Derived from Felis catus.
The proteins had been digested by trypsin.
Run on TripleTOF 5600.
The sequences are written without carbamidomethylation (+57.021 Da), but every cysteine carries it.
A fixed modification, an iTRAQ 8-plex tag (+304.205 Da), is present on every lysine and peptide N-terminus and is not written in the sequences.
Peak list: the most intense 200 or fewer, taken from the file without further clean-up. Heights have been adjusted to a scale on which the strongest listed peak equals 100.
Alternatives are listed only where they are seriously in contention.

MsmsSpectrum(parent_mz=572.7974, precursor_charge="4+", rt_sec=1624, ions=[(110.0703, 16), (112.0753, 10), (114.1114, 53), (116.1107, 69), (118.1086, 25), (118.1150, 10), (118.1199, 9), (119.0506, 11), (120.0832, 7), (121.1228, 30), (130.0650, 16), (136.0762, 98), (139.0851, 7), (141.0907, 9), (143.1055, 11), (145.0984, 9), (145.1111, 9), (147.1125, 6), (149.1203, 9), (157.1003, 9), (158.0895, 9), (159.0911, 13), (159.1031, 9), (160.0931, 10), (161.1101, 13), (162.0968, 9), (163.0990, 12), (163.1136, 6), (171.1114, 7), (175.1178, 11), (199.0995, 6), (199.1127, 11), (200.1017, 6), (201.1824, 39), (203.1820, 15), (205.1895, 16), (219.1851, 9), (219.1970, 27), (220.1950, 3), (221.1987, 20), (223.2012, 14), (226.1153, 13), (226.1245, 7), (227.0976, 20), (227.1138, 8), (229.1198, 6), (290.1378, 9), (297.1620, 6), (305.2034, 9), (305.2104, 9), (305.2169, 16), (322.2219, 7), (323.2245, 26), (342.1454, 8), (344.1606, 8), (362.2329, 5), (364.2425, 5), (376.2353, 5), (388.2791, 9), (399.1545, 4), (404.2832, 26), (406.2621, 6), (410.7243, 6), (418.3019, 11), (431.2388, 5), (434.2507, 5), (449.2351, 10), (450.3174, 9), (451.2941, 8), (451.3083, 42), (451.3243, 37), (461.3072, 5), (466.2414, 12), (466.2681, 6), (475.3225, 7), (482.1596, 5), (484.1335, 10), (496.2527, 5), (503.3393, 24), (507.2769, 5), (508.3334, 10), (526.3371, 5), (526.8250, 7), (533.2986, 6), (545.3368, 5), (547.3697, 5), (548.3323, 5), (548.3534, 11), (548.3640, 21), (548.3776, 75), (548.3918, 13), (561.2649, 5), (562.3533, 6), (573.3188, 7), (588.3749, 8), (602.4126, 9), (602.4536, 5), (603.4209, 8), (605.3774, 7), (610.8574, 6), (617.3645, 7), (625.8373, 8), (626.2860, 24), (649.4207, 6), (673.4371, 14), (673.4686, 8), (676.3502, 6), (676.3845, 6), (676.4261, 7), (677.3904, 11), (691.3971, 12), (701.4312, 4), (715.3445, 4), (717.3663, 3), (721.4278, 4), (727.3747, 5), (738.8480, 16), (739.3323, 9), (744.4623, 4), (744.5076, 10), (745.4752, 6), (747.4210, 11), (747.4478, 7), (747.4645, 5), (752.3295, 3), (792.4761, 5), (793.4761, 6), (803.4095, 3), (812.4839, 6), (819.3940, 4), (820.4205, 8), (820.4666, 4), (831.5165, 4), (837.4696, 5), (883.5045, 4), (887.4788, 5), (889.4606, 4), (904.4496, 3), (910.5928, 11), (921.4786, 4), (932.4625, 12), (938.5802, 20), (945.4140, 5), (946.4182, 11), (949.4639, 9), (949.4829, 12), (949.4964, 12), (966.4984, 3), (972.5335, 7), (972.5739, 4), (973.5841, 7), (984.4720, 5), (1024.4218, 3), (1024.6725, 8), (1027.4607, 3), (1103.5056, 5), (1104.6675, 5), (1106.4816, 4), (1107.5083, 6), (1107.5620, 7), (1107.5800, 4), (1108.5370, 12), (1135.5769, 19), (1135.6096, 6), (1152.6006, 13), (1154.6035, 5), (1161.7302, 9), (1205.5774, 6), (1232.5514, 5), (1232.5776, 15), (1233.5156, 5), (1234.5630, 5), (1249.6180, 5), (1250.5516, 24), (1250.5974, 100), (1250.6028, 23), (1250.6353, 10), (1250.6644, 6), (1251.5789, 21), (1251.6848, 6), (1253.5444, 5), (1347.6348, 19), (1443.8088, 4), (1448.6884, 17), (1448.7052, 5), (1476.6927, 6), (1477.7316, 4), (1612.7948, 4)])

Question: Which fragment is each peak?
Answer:
451.3243: y1
548.3776: y2
649.4207: y3
812.4839: y4
406.2621: b1
562.3533: b2
691.3971: b3
410.7243: b4 2+
949.4829: b5
1135.5769: b6
1250.5974: b7
1347.6348: b8
1476.6927: b9
738.8480: b9 2+
1135.6096: y7-H2O
545.3368: b2-NH3
803.4095: b4-NH3
932.4625: b5-NH3
466.2414: b5-H2O 2+
1232.5776: b7-H2O
1107.5800: a6
1448.6884: a9
136.0762: imm Y
159.0911: imm W
305.2104: intact tag
114.1114: reporter
116.1107: reporter
118.1086: reporter
118.1150: reporter
118.1199: reporter
121.1228: reporter

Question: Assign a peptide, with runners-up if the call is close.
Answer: TREEEWDPEYTPK [high]

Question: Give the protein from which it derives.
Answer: Thyroid hormone receptor associated protein 3 (THRAP3, A0ABI7YUA9), residues 867 to 879.